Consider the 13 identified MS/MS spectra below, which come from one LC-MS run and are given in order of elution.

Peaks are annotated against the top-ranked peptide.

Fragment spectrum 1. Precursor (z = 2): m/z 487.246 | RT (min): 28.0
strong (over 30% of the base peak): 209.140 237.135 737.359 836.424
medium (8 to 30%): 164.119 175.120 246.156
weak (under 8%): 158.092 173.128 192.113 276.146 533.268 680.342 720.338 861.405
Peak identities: y(1) +R (175.120); y(2) +A (246.156); y(5) +GTE (533.268); y(6) +F (680.342); y(7) +G (737.359); y(8) +V (836.424); b(2) +HV (237.135); y(1)-NH3 (158.092); y(7)-NH3 (720.338); b(3)-H2O (276.146); a(2) (209.140)
Candidates:
1) HVGFGTEAR [0.99]
Mods: none | Bonds covered: 6 of 8

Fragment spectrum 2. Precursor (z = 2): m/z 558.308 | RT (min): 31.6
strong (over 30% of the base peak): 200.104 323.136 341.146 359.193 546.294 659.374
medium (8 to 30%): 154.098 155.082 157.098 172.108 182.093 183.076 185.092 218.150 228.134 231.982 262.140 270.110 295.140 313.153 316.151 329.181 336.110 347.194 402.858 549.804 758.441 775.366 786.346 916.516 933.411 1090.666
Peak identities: y(2) +AK (218.150); y(3) +E (347.194); y(5) +AQ (546.294); y(6) +I (659.374); y(7) +V (758.441); y(9) +SA (916.516); b(2) +QA (200.104); y(3)-H2O (329.181); b(2)-H2O (182.093); b(2)-NH3 (183.076); b(3)-NH3 (270.110); b(4)-NH3 (341.146); a(2) (172.108); parent-NH3^2 (549.804)
Candidates:
1) QASAVIAQEAK [0.99]
Mods: none | Bonds covered: 6 of 10

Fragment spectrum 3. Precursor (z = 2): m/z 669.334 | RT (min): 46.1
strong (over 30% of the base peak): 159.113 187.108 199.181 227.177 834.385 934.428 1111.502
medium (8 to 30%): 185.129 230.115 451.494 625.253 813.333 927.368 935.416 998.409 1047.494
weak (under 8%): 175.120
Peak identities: y(5) (625.253); y(7) +TS (813.333); y(8) +N (927.368); y(9) +A (998.409); y(10) +L (1111.502); b(2) +IL (227.177); y(10)-CH4SO (1047.494); a(2) (199.181); int. LA (185.129)
Candidates:
1) ILLANTSM(ox)DTDK [0.90]
Mods: oxidation on M8 | Bonds covered: 5 of 11

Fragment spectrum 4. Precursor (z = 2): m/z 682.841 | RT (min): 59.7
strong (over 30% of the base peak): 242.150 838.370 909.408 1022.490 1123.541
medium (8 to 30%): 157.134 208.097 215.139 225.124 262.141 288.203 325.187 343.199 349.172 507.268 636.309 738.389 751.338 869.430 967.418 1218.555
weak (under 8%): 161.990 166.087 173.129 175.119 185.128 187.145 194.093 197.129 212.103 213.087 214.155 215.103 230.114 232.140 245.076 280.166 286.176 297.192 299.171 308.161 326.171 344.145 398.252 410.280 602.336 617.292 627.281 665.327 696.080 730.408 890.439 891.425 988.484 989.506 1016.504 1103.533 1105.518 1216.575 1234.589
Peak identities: y(2) +DK (262.141); y(3) +S (349.172); y(5) +MF (627.281); y(8) +PQD (967.418); b(2) +AL (185.128); b(3) +G (242.150); b(4) +R (398.252); b(7) +PQD (738.389); b(8) +M (869.430); b(9) +F (1016.504); b(10) +S (1103.533); b(11) +D (1218.555); y(9)-H2O (1105.518); a(2) (157.134); a(3) (214.155)
Candidates:
1) ALGRPQDMFSDK [0.90]
Mods: none | Bonds covered: 8 of 11

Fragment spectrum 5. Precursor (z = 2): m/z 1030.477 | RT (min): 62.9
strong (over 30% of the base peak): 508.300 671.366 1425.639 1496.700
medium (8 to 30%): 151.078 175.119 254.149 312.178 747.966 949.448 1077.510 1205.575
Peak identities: y(1) +R (175.119); y(2) +H (312.178); y(4) +PV (508.300); y(5) +Y (671.366); y(7) +YD (949.448); y(8) +Q (1077.510); y(9) +Q (1205.575); y(11) +GY (1425.639); y(12) +A (1496.700); b(3)-H2O (254.149)
Candidates:
1) LTGYEAGYQQYDYPVHR [0.99]
Mods: none | Bonds covered: 9 of 16

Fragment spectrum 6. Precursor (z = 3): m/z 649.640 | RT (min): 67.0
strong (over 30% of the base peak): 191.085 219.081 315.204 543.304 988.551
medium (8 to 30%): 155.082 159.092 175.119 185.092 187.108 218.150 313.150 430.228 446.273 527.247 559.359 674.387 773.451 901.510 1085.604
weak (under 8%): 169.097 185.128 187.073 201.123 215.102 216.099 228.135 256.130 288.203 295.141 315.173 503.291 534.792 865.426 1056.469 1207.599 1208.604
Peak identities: y(2) +AK (218.150); y(3) +P (315.204); y(4) +D (430.228); y(5) +I (543.304); y(11) (1207.599); b(2) +M(ox)A (219.081); y(2)-NH3 (201.123); b(2)-CH4SO (155.082); b(3)-CH4SO (256.130); a(2) (191.085); int. PA (169.097); Imm-W (159.092); y(11) iso1 (1208.604)
Candidates:
1) M(ox)ATAWYGHDNQIIDPAK [0.90]
Mods: oxidation on M1 | Bonds covered: 6 of 16

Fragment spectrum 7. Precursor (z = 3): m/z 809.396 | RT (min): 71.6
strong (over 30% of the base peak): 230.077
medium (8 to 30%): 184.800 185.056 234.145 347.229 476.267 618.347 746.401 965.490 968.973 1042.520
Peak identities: y(2) +SK (234.145); y(3) +L (347.229); y(4) +E (476.267); y(6) +AA (618.347); y(7) +Q (746.401); y(20)^2 (1042.520); b(2) +DN (230.077)
Candidates:
1) DNINVIHTIGGDDTNTQAAELSK [0.90]
Mods: none | Bonds covered: 7 of 22

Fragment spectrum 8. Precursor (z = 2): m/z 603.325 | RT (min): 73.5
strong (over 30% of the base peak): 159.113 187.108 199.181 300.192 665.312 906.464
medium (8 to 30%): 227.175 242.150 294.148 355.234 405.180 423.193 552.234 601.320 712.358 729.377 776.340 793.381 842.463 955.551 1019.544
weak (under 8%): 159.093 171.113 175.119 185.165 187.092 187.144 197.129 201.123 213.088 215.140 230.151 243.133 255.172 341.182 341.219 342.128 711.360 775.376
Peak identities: y(2) +M(ox)K (294.148); y(3) +E (423.193); y(4) +E (552.234); y(5) +L (665.312); y(6) +Q (793.381); y(7) +I (906.464); y(8) +L (1019.544); b(2) +SV (187.108); b(3) +L (300.192); y(2)-CH4SO (230.151); y(3)-H2O (405.180); y(5)-CH4SO (601.320); y(6)-CH4SO (729.377); y(7)-CH4SO (842.463); y(8)-CH4SO (955.551); a(2) (159.113); int. LI-CO (199.181); int. LE-CO (215.140); int. LI (227.175); int. IQ (242.150); int. LE (243.133); int. LIQ (355.234)
Candidates:
1) SVLIQLEEM(ox)K [0.99]
Mods: oxidation on M9 | Bonds covered: 7 of 9

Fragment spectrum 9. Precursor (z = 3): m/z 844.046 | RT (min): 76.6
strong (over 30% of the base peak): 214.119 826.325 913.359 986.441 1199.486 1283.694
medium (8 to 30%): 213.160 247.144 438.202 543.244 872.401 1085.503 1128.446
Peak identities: y(4) (438.202); y(8) (826.325); y(9) +S (913.359); y(11) +SQ (1128.446); y(12) +A (1199.486); b(2) +VN (214.119); b(5) +AEE (543.244); b(8) +SEI (872.401); b(10) +GG (986.441); b(11) +V (1085.503); int. VF (247.144)
Candidates:
1) VNAEESEIGGVFVASQSGDTDM(ox)GSK [0.90]
Mods: oxidation on M22 | Bonds covered: 10 of 24

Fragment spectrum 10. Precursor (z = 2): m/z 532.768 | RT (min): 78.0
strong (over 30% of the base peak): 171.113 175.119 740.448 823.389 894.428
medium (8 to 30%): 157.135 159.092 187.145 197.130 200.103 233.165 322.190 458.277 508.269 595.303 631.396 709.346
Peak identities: y(1) +R (175.119); y(2) +F (322.190); y(3) +W (508.269); y(4) +S (595.303); y(5) +N (709.346); y(6) +N (823.389); y(7) +A (894.428); b(2) +GL (171.113); Imm-W (159.092)
Candidates:
1) GLANNSWFR [0.99]
Mods: none | Bonds covered: 7 of 8

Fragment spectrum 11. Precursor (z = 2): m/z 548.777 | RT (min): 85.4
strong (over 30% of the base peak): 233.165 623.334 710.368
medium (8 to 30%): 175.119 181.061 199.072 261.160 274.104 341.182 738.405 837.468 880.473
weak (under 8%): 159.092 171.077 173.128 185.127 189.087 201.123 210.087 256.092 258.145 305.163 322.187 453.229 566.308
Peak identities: y(1) +R (175.119); y(2) +F (322.187); y(3) +M (453.229); y(4) +L (566.308); y(5) +G (623.334); y(6) +S (710.368); y(8) +GI (880.473); b(3) +ESG (274.104); y(2)-NH3 (305.163); b(2)-H2O (199.072); b(3)-H2O (256.092); a(2) (189.087); int. IS-CO (173.128); int. IS (201.123); int. SGI (258.145)
Candidates:
1) ESGISGLMFR [0.99]
Mods: none | Bonds covered: 8 of 9

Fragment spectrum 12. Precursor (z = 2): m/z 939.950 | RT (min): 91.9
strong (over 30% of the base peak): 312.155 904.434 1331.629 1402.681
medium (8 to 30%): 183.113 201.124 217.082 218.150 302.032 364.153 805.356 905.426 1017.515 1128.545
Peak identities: y(2) +AK (218.150); y(7) (805.356); y(8) +V (904.434); y(9) +L (1017.515); y(12) +GEQ (1331.629); y(13) +A (1402.681); b(2) +LS (201.124); y(10)-NH3 (1128.545); b(2)-H2O (183.113); b(3)-H2O (312.155); int. SE (217.082); int. SEF (364.153)
Candidates:
1) LSEFAGEQLVDDDLEAK [0.90]
Mods: none | Bonds covered: 7 of 16

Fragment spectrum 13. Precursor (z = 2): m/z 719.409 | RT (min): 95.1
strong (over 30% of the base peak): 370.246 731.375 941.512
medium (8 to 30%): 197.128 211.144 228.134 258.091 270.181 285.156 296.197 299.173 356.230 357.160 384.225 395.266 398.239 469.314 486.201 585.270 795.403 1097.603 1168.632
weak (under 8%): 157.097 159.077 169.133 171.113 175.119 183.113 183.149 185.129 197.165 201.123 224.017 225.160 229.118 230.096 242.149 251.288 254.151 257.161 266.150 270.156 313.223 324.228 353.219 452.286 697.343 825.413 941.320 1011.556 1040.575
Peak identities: y(6) (731.375); y(8) +PI (941.512); y(9) +V (1040.575); y(10) +G (1097.603); y(11) +A (1168.632); b(2) +VG (157.097); b(3) +I (270.181); b(5) +AG (398.239); a(5) (370.246); int. VP-CO (169.133); int. GI (171.113); int. PI-CO (183.149); int. IA (185.129); int. VP (197.128); int. VE-CO (201.123); int. PI (211.144); int. AGV (228.134); int. VE (229.118); int. PC(cam)-CO (230.096); int. GIA (242.149); int. GVP (254.151); int. PC(cam) (258.091); int. GIAG (299.173); int. PC(cam)V (357.160); int. PC(cam)VE (486.201); int. PC(cam)VEV (585.270)
Candidates:
1) VGIAGVPIPC(cam)VEVK [0.90]
Mods: carbamidomethylation on C10 | Bonds covered: 6 of 13

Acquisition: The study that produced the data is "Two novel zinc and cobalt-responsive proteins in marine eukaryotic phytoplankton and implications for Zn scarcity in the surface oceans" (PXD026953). The study asks how marine diatoms respond at the proteome level to scarce zinc and cobalt, and identifies two Zn/Co responsive proteins (ZCRP-A and ZCRP-B). In this dataset, Thalassiosira pseudonana cultures grown with added zinc (no cobalt) or with a range of added cobalt (no zinc) were analysed by label-free global proteomics. Log-phase biomass pooled from duplicate cultures; SDS/HEPES lysis, DTT/iodoacetamide, magnetic bead (SP3-like) cleanup, overnight trypsin digestion; reverse-phase LC-MS/MS on a Q Exactive, technical triplicate injections, spectral counting. Sample conditions: organism: Thalassiosira pseudonana; strain: CCMP1335; material: whole cells; treatment: cobalt added (no zinc); time: log phase; medium: EDTA-buffered trace metal seawater medium. The protein sample was treated with trypsin for digestion. Spectra were acquired on Q Exactive.